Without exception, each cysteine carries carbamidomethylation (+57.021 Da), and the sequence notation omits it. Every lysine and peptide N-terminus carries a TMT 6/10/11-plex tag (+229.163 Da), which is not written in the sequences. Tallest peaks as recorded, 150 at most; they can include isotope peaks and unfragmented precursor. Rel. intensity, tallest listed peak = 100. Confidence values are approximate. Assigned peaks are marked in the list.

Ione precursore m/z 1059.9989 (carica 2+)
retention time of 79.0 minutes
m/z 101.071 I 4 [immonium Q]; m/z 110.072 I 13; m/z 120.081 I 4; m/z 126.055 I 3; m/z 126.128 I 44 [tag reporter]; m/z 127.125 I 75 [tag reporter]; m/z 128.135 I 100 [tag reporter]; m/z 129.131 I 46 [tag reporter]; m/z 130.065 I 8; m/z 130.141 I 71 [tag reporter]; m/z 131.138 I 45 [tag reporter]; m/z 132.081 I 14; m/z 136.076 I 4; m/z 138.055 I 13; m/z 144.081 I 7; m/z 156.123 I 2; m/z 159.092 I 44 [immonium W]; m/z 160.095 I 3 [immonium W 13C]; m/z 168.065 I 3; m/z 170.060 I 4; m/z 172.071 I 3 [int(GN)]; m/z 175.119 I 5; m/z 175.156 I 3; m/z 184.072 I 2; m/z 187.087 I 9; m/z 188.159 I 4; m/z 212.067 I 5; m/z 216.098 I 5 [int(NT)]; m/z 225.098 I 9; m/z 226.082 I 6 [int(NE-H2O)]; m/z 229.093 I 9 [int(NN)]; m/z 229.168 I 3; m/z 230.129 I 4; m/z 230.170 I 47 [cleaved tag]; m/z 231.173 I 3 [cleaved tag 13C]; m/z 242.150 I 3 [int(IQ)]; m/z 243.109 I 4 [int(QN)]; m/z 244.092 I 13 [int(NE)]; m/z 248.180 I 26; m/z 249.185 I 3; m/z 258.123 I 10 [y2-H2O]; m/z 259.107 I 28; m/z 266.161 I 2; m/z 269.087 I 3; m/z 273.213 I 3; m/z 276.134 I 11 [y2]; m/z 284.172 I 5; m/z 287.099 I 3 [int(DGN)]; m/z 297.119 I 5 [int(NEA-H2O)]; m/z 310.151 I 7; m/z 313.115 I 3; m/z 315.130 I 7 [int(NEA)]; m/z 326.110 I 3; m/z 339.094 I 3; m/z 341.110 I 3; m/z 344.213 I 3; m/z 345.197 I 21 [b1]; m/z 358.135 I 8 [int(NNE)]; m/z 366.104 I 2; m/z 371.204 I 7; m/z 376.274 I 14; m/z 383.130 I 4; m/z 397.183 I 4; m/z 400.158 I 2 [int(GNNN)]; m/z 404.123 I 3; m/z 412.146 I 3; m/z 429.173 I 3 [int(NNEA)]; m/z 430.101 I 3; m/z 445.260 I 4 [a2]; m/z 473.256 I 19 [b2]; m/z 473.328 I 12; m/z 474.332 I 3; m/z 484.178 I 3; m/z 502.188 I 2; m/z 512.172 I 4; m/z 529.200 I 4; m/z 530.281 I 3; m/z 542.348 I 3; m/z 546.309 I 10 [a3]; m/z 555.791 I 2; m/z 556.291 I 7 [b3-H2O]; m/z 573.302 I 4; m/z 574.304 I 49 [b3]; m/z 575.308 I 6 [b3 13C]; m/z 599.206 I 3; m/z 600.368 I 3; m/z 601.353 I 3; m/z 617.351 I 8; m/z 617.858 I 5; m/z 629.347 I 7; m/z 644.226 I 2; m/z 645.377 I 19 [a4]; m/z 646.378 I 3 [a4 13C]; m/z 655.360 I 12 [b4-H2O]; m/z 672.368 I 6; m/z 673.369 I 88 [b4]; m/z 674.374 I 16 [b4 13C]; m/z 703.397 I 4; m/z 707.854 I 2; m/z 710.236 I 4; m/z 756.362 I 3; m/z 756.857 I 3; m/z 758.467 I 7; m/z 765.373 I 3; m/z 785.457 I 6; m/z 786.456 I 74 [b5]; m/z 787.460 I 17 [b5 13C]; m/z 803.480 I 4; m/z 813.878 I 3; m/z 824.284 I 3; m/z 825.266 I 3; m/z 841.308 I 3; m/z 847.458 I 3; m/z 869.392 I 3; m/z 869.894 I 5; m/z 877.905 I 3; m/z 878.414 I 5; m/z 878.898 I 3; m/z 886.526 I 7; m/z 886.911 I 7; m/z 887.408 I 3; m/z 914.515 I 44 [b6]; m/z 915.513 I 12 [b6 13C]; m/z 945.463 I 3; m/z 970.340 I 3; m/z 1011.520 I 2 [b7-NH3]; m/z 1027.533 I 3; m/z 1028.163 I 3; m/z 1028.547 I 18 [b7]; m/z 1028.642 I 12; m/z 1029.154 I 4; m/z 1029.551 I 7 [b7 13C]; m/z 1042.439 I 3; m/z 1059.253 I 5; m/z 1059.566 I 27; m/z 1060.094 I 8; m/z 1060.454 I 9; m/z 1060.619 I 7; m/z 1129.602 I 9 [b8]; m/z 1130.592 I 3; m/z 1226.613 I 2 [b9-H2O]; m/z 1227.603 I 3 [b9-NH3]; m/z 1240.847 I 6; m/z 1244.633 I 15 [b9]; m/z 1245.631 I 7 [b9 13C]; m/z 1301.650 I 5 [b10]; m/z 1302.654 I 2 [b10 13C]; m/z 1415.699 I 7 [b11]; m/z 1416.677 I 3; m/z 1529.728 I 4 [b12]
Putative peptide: DQTVIQNTDGNNNEAWA
Certainty: almost certain, 99%
Chemical formula: C85[13C]4H136N25[15N]O34; Calculated monoisotopic mass: 2117.9817 Da; Precursor mass error: +0.7 ppm; Explained intensity: 67%; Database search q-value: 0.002; Organism: Bos taurus; Measured neutral mass: 2117.983 Da; Order taken from the database: N13-A15, W16-A17

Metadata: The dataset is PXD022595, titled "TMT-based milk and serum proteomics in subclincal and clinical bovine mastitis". Biological source: Bos taurus. Sample conditions: material: serum. Digest: trypsin. Instrument = Q Exactive.